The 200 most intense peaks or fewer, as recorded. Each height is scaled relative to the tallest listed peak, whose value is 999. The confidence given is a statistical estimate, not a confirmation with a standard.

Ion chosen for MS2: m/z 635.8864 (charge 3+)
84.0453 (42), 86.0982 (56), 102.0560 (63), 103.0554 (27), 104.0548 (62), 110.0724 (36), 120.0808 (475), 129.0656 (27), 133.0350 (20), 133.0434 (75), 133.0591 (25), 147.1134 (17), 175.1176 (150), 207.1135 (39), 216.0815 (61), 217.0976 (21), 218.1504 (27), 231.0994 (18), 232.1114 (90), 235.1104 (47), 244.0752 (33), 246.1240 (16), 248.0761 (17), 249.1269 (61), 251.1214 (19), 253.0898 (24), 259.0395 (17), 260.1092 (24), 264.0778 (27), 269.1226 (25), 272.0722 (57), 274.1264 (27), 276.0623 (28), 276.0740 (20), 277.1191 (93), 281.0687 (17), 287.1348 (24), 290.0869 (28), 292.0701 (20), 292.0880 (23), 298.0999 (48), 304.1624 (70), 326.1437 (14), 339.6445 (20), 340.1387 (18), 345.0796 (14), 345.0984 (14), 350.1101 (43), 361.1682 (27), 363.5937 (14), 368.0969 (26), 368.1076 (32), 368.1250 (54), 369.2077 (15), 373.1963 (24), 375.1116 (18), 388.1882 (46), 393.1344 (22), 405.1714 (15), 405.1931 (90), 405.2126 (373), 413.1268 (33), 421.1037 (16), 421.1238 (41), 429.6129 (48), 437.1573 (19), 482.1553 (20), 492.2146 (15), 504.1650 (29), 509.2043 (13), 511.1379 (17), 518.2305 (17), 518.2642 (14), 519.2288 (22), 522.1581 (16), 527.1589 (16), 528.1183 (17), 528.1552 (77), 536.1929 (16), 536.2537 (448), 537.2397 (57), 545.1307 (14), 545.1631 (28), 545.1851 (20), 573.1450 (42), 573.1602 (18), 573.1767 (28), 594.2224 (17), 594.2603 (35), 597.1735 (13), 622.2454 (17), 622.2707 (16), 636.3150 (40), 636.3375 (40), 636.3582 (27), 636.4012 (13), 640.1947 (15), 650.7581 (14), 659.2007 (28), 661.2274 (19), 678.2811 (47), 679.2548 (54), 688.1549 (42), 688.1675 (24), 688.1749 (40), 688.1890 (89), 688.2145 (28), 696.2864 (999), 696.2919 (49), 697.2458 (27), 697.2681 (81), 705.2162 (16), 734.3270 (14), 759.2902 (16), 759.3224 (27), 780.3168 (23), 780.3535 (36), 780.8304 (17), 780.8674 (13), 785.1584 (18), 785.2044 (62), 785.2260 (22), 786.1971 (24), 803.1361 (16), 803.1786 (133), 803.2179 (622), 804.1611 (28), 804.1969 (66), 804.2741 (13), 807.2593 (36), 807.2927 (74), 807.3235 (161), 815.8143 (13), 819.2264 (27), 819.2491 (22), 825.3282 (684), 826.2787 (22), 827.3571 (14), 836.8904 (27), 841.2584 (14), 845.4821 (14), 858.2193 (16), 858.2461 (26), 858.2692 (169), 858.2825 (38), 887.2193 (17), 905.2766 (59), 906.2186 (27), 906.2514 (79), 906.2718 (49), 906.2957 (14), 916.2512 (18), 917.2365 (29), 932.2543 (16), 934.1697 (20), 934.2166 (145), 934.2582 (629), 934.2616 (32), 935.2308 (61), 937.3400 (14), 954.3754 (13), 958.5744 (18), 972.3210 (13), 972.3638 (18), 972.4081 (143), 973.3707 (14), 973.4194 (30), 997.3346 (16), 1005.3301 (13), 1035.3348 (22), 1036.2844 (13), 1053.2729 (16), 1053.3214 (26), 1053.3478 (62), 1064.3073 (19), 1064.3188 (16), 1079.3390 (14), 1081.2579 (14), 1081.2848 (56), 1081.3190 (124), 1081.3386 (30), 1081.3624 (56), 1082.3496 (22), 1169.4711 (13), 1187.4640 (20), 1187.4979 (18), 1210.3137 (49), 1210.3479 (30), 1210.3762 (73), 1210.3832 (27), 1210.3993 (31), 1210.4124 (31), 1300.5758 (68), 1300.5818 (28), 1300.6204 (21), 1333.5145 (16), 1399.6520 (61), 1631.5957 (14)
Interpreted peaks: y1 175.1176; y2 304.1624; y3 405.2126; y4 536.2537; y5 696.2864; y6 825.3282; y7 972.4081; y10 1333.5145; y12 2+ 815.8143; b2 276.0623; b4 573.1450; b5 688.1749; b6 803.2179; b7 934.2582; b8 1081.3190; b9 1210.3479; y2-NH3 287.1348; y3-NH3 388.1882; y4-H2O 518.2305; y4-NH3 519.2288; y4-NH3 2+ 260.1092; y5-H2O 678.2811; y5-NH3 679.2548; y5-H2O 2+ 339.6445; y5-NH3 2+ 340.1387; y6-H2O 807.3235; y7-H2O 954.3754; y12-NH3 2+ 807.2927; b6-H2O 785.2044; b7-H2O 916.2512; a2 248.0761; a4 545.1631; a7 906.2514; a8 1053.3214; internal TE 231.0994; internal FE-CO 249.1269; internal HD 253.0898; internal EC(+57.02)-H2O 272.0722; internal FE 277.1191; internal EC(+57.02) 290.0869; internal C(+57.02)H 298.0999; internal HDD 368.1250; internal C(+57.02)MT-H2O 375.1116; internal C(+57.02)MT 393.1344; internal C(+57.02)HD 413.1268; internal EC(+57.02)M 421.1238; internal FEC(+57.02) 437.1573; internal C(+57.02)HDD 528.1552; internal C(+57.02)C(+57.02)HD 573.1602; immonium E-H2O 84.0453; immonium E 102.0560; immonium M 104.0548; immonium H 110.0724; immonium F 120.0808; immonium C(cam) 133.0434; b6-H2O isotope 786.1971; y7 isotope 973.4194
Suggested sequence: DC(+57.02)C(+57.02)HDDMFEC(+57.02)MTER
Conf.: 0.99
Also possible: none in contention
Chemical formula: C72H108N22O29S5; Precursor mass error: +6.2 ppm; Explained intensity: 61%; Order not shown by the fragments: D1-C2, C3-H4

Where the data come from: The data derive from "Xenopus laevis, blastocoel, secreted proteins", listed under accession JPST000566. Sample species: Xenopus laevis. Digest: trypsin.